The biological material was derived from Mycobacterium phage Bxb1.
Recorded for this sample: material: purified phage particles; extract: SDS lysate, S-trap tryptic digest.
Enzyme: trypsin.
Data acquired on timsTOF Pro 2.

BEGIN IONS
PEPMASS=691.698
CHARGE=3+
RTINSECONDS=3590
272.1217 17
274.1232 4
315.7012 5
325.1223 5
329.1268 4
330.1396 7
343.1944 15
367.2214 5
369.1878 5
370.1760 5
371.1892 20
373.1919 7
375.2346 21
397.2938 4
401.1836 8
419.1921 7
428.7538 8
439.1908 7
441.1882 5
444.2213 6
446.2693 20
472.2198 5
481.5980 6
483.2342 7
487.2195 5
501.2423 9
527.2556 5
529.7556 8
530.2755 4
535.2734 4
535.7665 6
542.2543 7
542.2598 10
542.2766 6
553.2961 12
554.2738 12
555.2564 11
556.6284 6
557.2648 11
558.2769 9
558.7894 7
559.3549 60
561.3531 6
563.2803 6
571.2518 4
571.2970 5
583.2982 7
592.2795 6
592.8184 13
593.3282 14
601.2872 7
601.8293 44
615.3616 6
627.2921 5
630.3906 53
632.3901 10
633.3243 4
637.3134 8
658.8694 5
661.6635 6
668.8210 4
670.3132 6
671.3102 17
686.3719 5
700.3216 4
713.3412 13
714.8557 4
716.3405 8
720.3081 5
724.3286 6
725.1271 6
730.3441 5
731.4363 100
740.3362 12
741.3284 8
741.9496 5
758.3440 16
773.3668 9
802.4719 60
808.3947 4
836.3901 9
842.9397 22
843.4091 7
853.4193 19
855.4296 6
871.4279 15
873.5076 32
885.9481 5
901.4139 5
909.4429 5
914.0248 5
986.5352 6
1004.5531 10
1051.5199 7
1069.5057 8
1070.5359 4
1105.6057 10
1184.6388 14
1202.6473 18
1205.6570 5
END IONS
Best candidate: AAEVWNSIPTMAATAIASIR (confidence 99%)
Chemical formula: C91H149N25O28S
Calculated monoisotopic mass: 2072.0725 Da
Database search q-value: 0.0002
Protein match: Tapemeasure protein (22, Q9B099)
Protein's organism: Mycobacterium phage
Observed mass: 2072.072 Da
Peaks accounted for: 272.1217 b3 | 315.7012 y6²⁺ | 343.1944 a4 | 371.1892 b4 | 375.2346 y3 | 401.1836 int. PTMA | 446.2693 y4 | 472.2198 int. PTMAA | 501.2423 int. WNSI | 553.2961 y11²⁺ | 557.2648 b5 | 559.3549 y5 | 592.8184 y12-H2O²⁺ | 601.8293 y12²⁺ | 630.3906 y6 | 671.3102 b6 | 730.3441 a7 | 731.4363 y7 | 740.3362 b7-H2O | 758.3440 b7 | 802.4719 y8 | 842.9397 y16-H2O²⁺ | 853.4193 b8-H2O | 871.4279 b8 | 873.5076 y9 | 986.5352 y10-H2O | 1004.5531 y10 | 1051.5199 b10-H2O | 1105.6057 y11 | 1184.6388 y12-H2O | 1202.6473 y12